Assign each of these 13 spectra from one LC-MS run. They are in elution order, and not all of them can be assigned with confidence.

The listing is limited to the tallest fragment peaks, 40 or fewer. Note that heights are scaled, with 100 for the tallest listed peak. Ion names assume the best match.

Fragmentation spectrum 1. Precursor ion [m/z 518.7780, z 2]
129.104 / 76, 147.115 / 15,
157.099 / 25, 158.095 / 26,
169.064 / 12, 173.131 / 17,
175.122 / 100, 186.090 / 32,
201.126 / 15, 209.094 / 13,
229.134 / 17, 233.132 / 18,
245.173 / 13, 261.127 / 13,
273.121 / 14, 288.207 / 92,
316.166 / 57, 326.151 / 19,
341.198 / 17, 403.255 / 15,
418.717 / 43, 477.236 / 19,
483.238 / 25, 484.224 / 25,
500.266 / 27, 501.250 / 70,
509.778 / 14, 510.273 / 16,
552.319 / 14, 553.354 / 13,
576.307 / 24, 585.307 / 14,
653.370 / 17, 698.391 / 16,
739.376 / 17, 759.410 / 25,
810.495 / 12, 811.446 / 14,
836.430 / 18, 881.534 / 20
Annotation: {"y1": 147.115, "y4": 477.236, "y5": 576.307, "y6": 739.376, "y7": 836.430, "y7^2+": 418.717, "b2": 201.126, "y1-H2O": 129.104, "a2": 173.131}
Likeliest peptide: ISPYVN(deam)NTK
Match confidence: low
Runners-up: ISPYVNN(deam)TK (very low)
The peaks do not settle the modification site.

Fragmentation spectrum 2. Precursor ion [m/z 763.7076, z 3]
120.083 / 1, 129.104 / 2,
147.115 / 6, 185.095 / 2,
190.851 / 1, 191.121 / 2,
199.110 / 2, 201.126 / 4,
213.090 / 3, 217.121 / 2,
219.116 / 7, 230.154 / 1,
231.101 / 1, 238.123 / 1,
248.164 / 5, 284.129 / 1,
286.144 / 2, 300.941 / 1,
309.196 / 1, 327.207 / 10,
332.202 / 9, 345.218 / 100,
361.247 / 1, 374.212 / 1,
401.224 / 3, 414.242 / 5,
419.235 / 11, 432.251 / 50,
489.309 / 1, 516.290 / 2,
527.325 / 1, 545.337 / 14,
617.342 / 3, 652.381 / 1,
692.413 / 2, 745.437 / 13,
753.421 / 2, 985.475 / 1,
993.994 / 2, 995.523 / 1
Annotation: {"y1": 147.115, "y2": 248.164, "y3": 361.247, "y4": 489.309, "y5": 652.381, "y6": 753.421, "y8": 995.523, "y17^2+": 993.994, "b2": 231.101, "y1-H2O": 129.104, "y2-H2O": 230.154, "y17-NH3^2+": 985.475, "b2-H2O": 213.090, "b3-H2O": 284.129}
Likeliest peptide: ETAPYKENSSGENQTYQLTK with an M+1 precursor
Match confidence: high
PTMs: none
Elemental formula: C97H150N26O38
Intensity explained: 11%
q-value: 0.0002
Species: Carnobacterium divergens
Residues the ladder does not order: E1-T2, P4-E12, N13-Q14

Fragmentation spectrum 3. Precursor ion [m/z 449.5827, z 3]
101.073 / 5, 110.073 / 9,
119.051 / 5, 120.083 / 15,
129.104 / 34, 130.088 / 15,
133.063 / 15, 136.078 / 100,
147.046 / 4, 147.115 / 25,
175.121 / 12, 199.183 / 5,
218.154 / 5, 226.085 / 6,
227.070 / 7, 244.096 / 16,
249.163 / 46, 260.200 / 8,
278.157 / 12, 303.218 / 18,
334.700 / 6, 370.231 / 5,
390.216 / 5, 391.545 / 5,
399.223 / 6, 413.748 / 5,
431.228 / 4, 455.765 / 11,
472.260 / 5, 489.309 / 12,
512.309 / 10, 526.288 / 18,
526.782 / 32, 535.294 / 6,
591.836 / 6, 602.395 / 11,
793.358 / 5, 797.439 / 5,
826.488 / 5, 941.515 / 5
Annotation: {"y1": 147.115, "y2": 260.200, "y4": 489.309, "y5": 602.395, "y6^2+": 370.231, "y7": 826.488, "y7^2+": 413.748, "y8": 941.515, "y9^2+": 535.294, "y10^2+": 591.836, "y1-H2O": 129.104, "y1-NH3": 130.088, "y9-H2O^2+": 526.288, "y9-NH3^2+": 526.782, "a2": 249.163, "int(QD)": 244.096, "immonium Q": 101.073, "immonium H": 110.073, "immonium Y": 136.078}
Likeliest peptide: YIQDSHITQIK with an M+1 precursor
Match confidence: very high
PTMs: none
Elemental formula: C60H96N16O19
Intensity explained: 69%
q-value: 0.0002
Residues the ladder does not order: T8-Q9

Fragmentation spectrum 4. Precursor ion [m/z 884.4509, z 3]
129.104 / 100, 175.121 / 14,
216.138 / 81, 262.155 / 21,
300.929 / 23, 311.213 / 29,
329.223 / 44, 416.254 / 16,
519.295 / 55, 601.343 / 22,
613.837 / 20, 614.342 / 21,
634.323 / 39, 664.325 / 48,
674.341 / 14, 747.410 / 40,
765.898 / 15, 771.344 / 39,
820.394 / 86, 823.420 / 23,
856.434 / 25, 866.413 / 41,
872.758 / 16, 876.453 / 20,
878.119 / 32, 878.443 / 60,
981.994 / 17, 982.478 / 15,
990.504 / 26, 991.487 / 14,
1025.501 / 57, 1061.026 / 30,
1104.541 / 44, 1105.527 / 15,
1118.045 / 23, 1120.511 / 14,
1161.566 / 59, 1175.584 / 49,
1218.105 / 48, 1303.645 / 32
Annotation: {"y1": 175.121, "y2": 262.155, "y5": 519.295, "y6": 634.323, "y7": 747.410, "y8": 876.453, "y9": 990.504, "y10": 1104.541, "y11": 1175.584, "y12": 1303.645, "y14^2+": 765.898, "y15^2+": 823.420, "y18^2+": 981.994, "y19^2+": 1025.501, "y20^2+": 1061.026, "y21^2+": 1118.045, "y22^2+": 1161.566, "y23^2+": 1218.105, "b2": 216.138, "b3": 329.223, "b4": 416.254, "b6": 601.343, "b11": 1120.511, "b13^2+": 674.341, "b3-H2O": 311.213, "p-H2O^3+": 878.119, "p-NH3^3+": 878.443}
Likeliest peptide: SKLSNASTTDDKVQANNELDSAVSR with an M+1 precursor
Match confidence: very high
PTMs: none
Elemental formula: C106H180N34O45
Intensity explained: 67%
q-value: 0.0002
Residues the ladder does not order: S1-K2, T8-D10, K12-V13, S21-V23

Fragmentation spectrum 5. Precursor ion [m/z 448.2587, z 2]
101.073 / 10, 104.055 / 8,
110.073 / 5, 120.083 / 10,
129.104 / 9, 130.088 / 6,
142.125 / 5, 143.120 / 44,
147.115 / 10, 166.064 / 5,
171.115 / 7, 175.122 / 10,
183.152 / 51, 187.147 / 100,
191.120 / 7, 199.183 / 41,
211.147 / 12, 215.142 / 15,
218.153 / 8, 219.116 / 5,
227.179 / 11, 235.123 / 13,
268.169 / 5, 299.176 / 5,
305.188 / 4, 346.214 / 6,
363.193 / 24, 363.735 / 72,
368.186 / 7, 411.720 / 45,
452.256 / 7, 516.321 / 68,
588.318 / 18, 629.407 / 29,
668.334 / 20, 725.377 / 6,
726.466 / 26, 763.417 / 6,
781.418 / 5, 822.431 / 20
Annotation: {"y1": 147.115, "y2": 218.153, "y3": 305.188, "y4": 452.256, "y6": 668.334, "y7": 781.418, "b2": 227.179, "y1-H2O": 129.104, "y1-NH3": 130.088, "y7-H2O": 763.417, "a2": 199.183, "immonium F": 120.083}
Likeliest peptide: LLTDFSAK with an M+1 precursor
Match confidence: high
PTMs: none
Elemental formula: C41H67N9O13
Intensity explained: 18%
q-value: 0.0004
Species: Carnobacterium divergens
Residues the ladder does not order: T3-D4

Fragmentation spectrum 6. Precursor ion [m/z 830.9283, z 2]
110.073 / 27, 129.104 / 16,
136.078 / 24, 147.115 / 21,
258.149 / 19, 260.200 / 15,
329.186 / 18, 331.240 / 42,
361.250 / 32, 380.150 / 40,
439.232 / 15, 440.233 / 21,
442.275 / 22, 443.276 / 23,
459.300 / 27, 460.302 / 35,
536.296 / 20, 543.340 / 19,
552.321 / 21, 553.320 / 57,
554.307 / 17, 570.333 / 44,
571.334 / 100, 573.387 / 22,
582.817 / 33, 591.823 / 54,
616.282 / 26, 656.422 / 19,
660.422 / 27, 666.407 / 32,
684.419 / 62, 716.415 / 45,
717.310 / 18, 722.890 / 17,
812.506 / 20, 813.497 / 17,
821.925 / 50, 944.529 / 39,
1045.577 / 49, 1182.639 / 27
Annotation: {"y8": 716.415, "y10": 944.529, "y11": 1045.577, "y12": 1182.639, "y12^2+": 591.823, "y14^2+": 722.890, "b3": 380.150, "b5": 616.282, "y12-H2O^2+": 582.817, "p-H2O^2+": 821.925, "int(SGL)": 258.149, "int(SGLA)": 329.186, "immonium H": 110.073, "immonium Y": 136.078}
Likeliest peptide: TDYVHTLN(deam)GSGLAVGR
Match confidence: high
PTMs: deamidation on N8
Elemental formula: C71H113N21O25
Intensity explained: 38%
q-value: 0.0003
Species: Carnobacterium divergens
Residues the ladder does not order: T1-D2, L7-N8, G9-R16

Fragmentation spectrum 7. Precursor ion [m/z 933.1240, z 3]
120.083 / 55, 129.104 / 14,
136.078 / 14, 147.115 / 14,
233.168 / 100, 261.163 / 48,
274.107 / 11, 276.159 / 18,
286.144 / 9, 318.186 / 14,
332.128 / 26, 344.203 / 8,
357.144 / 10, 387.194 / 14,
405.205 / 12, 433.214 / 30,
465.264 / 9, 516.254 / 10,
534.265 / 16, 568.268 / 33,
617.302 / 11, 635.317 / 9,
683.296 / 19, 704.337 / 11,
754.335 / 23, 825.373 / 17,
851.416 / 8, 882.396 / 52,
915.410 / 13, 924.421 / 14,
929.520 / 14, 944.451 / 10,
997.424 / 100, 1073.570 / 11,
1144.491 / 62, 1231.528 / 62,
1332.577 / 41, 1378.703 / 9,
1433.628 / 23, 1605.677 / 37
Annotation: {"y1": 147.115, "y8": 929.520, "y8^2+": 465.264, "y10": 1073.570, "b16-NH3^2+": 882.396, "a2": 129.104, "immonium F": 120.083, "immonium Y": 136.078}
Likeliest peptide: GVFNEEDEHYLGVYAGSPTEEGLRK with an M+1 precursor
Match confidence: very low

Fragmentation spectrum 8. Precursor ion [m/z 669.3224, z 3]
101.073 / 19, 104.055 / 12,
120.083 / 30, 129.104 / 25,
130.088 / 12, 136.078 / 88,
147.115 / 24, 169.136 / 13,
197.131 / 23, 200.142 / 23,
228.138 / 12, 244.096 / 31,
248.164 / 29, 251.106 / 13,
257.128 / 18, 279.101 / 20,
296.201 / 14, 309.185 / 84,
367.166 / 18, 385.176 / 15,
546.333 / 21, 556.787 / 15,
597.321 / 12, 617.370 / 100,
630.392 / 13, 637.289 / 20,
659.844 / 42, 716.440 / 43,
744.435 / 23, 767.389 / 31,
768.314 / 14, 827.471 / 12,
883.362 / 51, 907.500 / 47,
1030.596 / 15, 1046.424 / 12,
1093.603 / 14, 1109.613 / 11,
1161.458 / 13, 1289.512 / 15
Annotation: {"y1": 147.115, "y2": 248.164, "y5": 546.333, "y6": 617.370, "y6^2+": 309.185, "y7": 716.440, "b5": 637.289, "b7": 883.362, "b8": 1046.424, "b9": 1161.458, "b10": 1289.512, "y1-H2O": 129.104, "y1-NH3": 130.088, "y8-NH3": 827.471, "int(QV-CO)": 200.142, "int(QV)": 228.138, "int(DQ)": 244.096, "int(SY)": 251.106, "int(ANA)": 257.128, "int(DY)": 279.101, "immonium Q": 101.073, "immonium M": 104.055, "immonium Y": 136.078}
Likeliest peptide: KESYEMDYDQVANAITK with an M+1 precursor
Match confidence: very high
PTMs: none
Elemental formula: C86H133N21O32S
Intensity explained: 67%
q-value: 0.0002
Species: Carnobacterium divergens
Residues the ladder does not order: K1-E5, M6-D7, N13-I15

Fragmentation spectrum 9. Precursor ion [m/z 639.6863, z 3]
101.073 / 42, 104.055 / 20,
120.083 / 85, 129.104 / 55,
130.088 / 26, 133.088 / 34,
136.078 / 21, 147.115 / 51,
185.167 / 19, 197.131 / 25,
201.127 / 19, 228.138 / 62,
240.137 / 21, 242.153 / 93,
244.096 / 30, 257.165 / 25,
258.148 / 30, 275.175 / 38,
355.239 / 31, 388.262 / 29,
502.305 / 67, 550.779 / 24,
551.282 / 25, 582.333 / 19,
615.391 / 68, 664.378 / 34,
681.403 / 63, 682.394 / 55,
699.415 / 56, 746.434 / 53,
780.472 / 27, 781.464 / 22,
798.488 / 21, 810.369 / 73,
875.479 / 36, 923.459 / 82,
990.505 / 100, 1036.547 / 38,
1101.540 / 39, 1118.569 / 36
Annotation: {"y1": 147.115, "y2": 275.175, "y3": 388.262, "y4": 502.305, "y5": 615.391, "y6": 746.434, "y7": 875.479, "y8": 990.505, "y9": 1118.569, "b2": 257.165, "b6": 699.415, "b7": 798.488, "y1-H2O": 129.104, "y1-NH3": 130.088, "y2-NH3": 258.148, "y9-NH3": 1101.540, "y9-H2O^2+": 550.779, "b2-NH3": 240.137, "b2-H2O^2+": 120.083, "b5-H2O": 582.333, "b6-H2O": 681.403, "b7-H2O": 780.472, "b7-NH3": 781.464, "a1": 101.073, "int(TV)": 201.127, "int(VQ)": 228.138, "int(IQ)": 242.153, "int(QD)": 244.096, "immonium M": 104.055, "y9-H2O^2+ 13C": 551.282}
Likeliest peptide: QKELTVVQDEMLNIQK with an M+1 precursor
Match confidence: very high
PTMs: none
Elemental formula: C82H142N22O28S
Intensity explained: 76%
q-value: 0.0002
Species: Carnobacterium divergens
Residues the ladder does not order: Q1-K2, E3-V6

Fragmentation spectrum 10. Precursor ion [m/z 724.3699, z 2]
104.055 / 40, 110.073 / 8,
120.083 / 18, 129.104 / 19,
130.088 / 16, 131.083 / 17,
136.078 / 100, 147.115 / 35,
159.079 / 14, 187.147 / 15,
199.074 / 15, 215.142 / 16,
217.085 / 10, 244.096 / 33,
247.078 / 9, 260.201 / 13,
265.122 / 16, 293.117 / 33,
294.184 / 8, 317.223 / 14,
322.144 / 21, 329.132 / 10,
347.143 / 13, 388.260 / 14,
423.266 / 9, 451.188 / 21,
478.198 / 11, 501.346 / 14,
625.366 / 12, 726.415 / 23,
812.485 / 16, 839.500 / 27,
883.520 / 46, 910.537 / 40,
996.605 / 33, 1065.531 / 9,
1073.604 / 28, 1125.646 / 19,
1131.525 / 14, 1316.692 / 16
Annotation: {"y1": 147.115, "y2": 260.201, "y3": 423.266, "y5": 625.366, "y6": 726.415, "y7": 839.500, "y8": 910.537, "y9": 1073.604, "y12": 1316.692, "b2": 247.078, "y1-H2O": 129.104, "y1-NH3": 130.088, "int(LT-CO)": 187.147, "int(LT)": 215.142, "int(N(deam)GA)": 244.096, "int(TY)": 265.122, "immonium M": 104.055, "immonium Y": 136.078}
Likeliest peptide: MN(deam)GAYALTTTYIK
Match confidence: very high
PTMs: deamidation on N2
Elemental formula: C65H102N14O21S
Intensity explained: 55%
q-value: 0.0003
Residues the ladder does not order: G3-A4

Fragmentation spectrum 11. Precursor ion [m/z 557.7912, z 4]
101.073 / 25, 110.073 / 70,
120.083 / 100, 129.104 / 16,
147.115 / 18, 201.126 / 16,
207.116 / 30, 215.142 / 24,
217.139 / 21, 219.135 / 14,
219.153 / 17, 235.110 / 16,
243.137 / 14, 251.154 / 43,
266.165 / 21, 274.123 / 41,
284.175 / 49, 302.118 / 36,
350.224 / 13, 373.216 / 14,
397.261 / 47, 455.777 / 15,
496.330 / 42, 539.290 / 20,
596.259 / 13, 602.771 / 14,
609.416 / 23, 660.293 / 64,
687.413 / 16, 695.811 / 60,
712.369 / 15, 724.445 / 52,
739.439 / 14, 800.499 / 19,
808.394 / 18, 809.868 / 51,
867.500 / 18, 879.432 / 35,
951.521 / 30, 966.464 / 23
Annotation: {"y1": 147.115, "y2": 284.175, "y3": 397.261, "y4": 496.330, "y5": 609.416, "y6": 724.445, "b2": 302.118, "b9^2+": 596.259, "b10^2+": 660.293, "b11^2+": 695.811, "b13^2+": 809.868, "y1-H2O": 129.104, "y2-H2O": 266.165, "a2": 274.123, "int(LH)": 251.154, "int(LHV)": 350.224, "immonium Q": 101.073, "immonium H": 110.073}
Likeliest peptide: DWLHVQDHC(cam)QAIDLVLHK with an M+1 precursor
Match confidence: very high
PTMs: carbamidomethylation on C9
Elemental formula: C99H151N29O28S
Intensity explained: 58%
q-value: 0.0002
Residues the ladder does not order: D1-W2, L3-C9

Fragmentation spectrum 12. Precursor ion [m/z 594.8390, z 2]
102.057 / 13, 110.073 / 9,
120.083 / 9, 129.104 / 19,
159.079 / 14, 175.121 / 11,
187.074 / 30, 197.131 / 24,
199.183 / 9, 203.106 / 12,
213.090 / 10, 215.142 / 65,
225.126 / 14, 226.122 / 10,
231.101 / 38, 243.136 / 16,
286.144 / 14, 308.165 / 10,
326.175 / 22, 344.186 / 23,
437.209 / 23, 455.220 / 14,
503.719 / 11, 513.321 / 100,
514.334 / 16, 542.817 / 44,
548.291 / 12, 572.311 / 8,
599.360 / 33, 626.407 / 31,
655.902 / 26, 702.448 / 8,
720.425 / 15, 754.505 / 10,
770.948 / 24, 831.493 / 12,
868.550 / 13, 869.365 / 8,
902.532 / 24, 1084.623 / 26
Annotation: {"y6": 702.448, "y7": 831.493, "y8": 902.532, "b2": 187.074, "b3": 286.144, "y1-H2O": 129.104, "a2": 159.079, "immonium E": 102.057}
Likeliest peptide: DAVAELTVLEK with an M+1 precursor
Match confidence: high
PTMs: none
Elemental formula: C52H90N12O19
Intensity explained: 16%
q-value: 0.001
Species: Carnobacterium divergens
Residues the ladder does not order: D1-A2, L6-K11

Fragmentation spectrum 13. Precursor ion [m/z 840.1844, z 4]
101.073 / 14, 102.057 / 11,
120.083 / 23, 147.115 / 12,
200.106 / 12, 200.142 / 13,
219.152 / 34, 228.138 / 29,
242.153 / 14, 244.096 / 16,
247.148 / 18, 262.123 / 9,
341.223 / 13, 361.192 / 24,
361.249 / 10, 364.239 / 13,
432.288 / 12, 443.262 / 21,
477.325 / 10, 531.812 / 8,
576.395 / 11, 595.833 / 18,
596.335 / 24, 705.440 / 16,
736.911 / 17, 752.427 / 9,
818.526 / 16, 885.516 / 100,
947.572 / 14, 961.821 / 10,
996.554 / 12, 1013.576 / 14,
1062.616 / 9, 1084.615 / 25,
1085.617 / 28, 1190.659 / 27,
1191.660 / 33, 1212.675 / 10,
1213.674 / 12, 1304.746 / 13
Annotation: -
Likeliest peptide: no confident match

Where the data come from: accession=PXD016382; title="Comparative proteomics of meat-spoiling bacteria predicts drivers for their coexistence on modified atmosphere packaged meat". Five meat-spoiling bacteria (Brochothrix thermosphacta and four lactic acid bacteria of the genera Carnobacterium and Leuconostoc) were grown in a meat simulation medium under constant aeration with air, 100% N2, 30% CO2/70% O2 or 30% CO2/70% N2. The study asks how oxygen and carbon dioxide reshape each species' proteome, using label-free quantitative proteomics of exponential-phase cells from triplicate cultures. The sample: material: bacterial cells; medium: meat simulation medium; time: exponential growth phase. Protein digestion was performed with trypsin. MS instrument: Q Exactive HF-X | fragmentation: HCD.